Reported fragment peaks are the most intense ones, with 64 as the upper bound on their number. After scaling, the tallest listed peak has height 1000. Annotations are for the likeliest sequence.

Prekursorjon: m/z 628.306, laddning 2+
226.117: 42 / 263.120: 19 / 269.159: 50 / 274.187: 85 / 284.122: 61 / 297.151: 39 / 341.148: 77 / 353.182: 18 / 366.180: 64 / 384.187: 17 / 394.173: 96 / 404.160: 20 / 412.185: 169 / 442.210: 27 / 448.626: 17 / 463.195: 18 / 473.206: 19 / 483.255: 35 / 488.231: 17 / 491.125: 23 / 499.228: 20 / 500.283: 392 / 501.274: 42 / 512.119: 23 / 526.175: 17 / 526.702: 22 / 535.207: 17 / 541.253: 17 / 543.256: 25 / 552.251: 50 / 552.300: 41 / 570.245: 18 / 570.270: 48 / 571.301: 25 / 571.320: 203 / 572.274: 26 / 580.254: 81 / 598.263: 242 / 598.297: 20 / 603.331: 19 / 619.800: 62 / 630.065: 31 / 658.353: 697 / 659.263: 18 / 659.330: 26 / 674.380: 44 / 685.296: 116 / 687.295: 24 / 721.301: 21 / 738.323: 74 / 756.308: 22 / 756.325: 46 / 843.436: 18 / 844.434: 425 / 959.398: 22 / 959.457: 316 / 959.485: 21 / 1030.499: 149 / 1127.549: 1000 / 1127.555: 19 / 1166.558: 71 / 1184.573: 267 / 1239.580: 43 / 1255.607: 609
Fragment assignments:
226.117 b3
274.187 y2
284.122 int PAD
341.148 int GPAD
384.187 a5
394.173 b5-H2O
412.185 b5
442.210 int WSAP
483.255 y4-NH3
500.283 y4
570.270 a6
571.320 y5
580.254 b6-H2O
598.263 b6
619.800 precursor-NH3(2+)
658.353 y6
685.296 b7
738.323 b8-H2O
756.325 b8
844.434 y7
959.457 y8
1030.499 y9
1127.549 y10
1166.558 y11-H2O
1184.573 y11
1255.607 precursor
Assignment: AGPADWSAPEVR
Match confidence: almost certain, 99%
Elemental formula: C55H82N16O18 | Calculated mass: 1254.5993 Da | Backbone bonds with an ion: 9 of 11 | Measured neutral mass: 1254.597 Da | Order taken from the database: P9-E10, V11-R12

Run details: The sample originates from Caulobacter vibrioides NA1000. Conditions of this sample: strain: NA1000; medium: PYE. The proteins had been digested by trypsin. The instrument used was timsTOF Pro.